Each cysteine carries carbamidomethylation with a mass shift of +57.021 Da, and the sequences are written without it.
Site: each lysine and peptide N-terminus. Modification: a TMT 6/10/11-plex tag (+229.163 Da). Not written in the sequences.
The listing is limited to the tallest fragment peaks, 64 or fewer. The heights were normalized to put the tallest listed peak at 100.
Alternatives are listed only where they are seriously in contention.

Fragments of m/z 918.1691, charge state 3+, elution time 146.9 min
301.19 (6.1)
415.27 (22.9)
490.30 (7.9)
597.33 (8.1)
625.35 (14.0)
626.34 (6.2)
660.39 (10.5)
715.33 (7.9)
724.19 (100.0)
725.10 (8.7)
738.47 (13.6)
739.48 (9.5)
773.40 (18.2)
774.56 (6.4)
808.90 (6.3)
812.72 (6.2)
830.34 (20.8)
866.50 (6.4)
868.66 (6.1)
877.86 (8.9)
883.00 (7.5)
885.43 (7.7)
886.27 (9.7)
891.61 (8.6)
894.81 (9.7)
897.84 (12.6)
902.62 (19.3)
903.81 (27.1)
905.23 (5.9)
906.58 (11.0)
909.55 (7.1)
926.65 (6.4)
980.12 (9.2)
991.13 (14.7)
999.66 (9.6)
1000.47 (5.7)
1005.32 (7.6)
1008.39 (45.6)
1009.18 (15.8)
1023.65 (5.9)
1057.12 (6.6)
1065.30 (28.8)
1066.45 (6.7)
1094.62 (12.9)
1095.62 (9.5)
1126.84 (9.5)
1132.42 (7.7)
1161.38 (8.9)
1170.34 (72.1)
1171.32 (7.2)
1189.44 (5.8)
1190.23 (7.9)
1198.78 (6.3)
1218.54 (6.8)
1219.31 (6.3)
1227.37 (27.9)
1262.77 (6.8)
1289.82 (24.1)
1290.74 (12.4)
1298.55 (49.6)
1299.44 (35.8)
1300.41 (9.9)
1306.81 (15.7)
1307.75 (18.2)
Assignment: ANPIIGNGGAPDTTARDELGLNK
Est. probability: 0.99
Molecular formula: C112[13C]8H200N32[15N]2O39
Error: -2.4 ppm
Measured neutral mass: 2751.485 Da
Residues the ladder does not order: P3-I4, G6-N7, P11-D12, T13-R16, E18-L19, G20-L21, N22-K23
Fragment annotation:
y2: 490.30
y4: 660.39
y6: 902.62
y11 2+: 724.19
y13 2+: 830.34
y18 2+: 1008.39
b1: 301.19
b2: 415.27
b4: 625.35
b5: 738.47
b7: 909.55
b9: 1023.65
b10: 1094.62
b12: 1306.81
b16 2+: 868.66
b7-H2O: 891.61
b4 13C: 626.34
b10 13C: 1095.62

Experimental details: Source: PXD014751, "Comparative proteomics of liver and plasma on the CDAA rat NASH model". The sample was sourced from Rattus norvegicus. The sample: strain: Han Wistar (RjHan:WI); time: 12 weeks on diet; diet: CDAA and CSAA animals mixed in one TMT plex. The peptides come from proteins digested with trypsin. Spectra were recorded on Orbitrap Fusion Lumos using CID fragmentation. The fragment scans are low resolution (about ±0.5 m/z).